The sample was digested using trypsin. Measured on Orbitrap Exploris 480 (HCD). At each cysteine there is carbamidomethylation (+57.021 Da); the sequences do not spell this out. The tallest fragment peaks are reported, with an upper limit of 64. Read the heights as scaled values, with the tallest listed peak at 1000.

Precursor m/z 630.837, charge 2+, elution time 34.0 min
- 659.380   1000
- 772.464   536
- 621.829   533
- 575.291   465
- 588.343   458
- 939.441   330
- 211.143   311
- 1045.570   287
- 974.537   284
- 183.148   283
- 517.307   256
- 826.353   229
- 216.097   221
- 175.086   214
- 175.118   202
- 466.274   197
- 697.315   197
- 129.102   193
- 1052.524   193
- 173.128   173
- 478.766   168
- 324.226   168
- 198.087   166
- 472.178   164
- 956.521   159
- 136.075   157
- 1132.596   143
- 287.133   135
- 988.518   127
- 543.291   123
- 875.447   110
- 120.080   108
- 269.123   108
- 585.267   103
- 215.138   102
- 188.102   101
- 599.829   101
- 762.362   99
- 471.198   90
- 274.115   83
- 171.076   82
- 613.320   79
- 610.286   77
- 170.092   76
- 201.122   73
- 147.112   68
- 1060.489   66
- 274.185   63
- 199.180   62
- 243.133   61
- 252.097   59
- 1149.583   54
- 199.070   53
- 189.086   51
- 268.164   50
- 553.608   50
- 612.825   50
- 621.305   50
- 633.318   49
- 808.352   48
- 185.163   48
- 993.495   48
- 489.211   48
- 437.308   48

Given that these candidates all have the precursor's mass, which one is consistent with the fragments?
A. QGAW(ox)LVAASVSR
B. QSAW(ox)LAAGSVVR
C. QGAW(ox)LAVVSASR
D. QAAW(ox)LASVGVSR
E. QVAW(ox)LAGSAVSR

QSAW(ox)LAAGSVVR, labeled B. Series b and y, matched ions: 2 for A, 12 for B, 2 for C, 3 for D and 2 for E.

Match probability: 90%
Ions assigned: 175.118 = y1; 188.102 = a2; 198.087 = b2-H2O; 199.070 = b2-NH3; 216.097 = b2; 269.123 = b3-H2O; 274.115 = internal AW(ox); 274.185 = y2; 287.133 = b3; 471.198 = b4-H2O; 472.178 = b4-NH3; 478.766 = y9-H2O^2; 489.211 = b4; 517.307 = y5; 585.267 = b5-NH3; 588.343 = y6; 621.829 = p-H2O^2; 659.380 = y7; 772.464 = y8; 956.521 = y9-H2O; 974.537 = y9; 1045.570 = y10; 1132.596 = y11